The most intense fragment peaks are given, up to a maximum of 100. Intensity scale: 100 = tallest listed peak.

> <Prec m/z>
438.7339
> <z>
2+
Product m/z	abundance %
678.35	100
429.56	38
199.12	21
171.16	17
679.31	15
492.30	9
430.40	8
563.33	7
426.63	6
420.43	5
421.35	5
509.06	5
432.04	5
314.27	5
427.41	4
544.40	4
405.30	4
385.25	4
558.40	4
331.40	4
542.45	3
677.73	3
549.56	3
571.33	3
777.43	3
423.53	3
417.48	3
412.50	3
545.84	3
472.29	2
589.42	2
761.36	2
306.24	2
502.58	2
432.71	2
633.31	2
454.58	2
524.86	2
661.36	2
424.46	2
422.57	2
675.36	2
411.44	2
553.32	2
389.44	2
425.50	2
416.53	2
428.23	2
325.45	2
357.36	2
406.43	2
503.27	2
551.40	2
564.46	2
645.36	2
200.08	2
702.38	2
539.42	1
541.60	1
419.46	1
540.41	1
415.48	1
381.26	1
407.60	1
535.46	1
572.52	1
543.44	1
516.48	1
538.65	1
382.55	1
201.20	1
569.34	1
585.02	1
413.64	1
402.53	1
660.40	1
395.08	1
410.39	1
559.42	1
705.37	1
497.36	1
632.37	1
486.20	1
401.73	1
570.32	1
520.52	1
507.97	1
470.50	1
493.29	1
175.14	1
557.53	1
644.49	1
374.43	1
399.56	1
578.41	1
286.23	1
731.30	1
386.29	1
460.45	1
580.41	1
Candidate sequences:
1) VVDASVMR [99%]
Calculated mass: 875.4535 Da
Error: -0.3 ppm
Cleavages seen: 6 of 7
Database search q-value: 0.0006
Observed mass: 875.453 Da
Order taken from the database: M7-R8
Labelled peaks:
306.24,y_2 +MR
405.30,y_3 +V
492.30,y_4 +S
563.33,y_5 +A
678.35,y_6 +D
777.43,y_7 +V
199.12,b_2 +VV
314.27,b_3 +D
385.25,b_4 +A
472.29,b_5 +S
571.33,b_6 +V
661.36,y_6-NH3
171.16,a_2
429.56,parent-H2O²⁺
386.29,b_4 isotope
493.29,y_4 isotope
564.46,y_5 isotope
572.52,b_6 isotope
679.31,y_6 isotope

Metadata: This sample is of Magallana gigas origin. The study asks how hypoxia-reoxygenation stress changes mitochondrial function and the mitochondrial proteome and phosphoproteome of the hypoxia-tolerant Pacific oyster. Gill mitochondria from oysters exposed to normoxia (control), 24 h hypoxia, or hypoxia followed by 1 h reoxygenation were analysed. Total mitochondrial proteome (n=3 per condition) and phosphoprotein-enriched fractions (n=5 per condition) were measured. Sample details: material: gill mitochondria; extract: phosphoprotein-enriched mitochondrial proteins. The sample was digested using trypsin. Fragments were measured at unit resolution, so match them within 0.5 m/z.